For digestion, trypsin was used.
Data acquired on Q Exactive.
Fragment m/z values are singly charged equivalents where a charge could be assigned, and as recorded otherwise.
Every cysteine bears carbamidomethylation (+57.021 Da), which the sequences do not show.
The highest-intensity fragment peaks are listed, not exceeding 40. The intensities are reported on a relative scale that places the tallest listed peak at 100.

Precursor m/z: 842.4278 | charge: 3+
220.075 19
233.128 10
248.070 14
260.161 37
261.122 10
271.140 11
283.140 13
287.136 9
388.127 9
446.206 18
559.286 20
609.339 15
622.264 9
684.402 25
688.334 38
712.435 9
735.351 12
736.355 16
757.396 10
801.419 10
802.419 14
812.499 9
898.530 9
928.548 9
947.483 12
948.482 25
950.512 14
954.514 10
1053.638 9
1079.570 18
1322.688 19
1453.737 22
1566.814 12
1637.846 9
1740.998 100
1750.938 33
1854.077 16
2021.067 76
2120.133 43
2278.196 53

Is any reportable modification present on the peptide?
The answer is no.

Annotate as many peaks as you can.
y5+ 609.339 | y8+ +DLL 950.512 | y9+ +E 1079.570 | y11+ +DK 1322.688 | y12+ +M 1453.737 | y13+ +L 1566.814 | y14+ +A 1637.846 | y15+ +L 1750.938 | y18+ +NGV 2021.067 | y19+ +V 2120.133 | y21+ +GT 2278.196 | b2+ +CS 248.070 | b4-H2O+ 388.127 | a2+ 220.075 | internal VNG 271.140

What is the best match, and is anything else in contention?
CSGTVNGVLALMDKEDLLSYIAR
P(correct): 99%
Competing matches: none found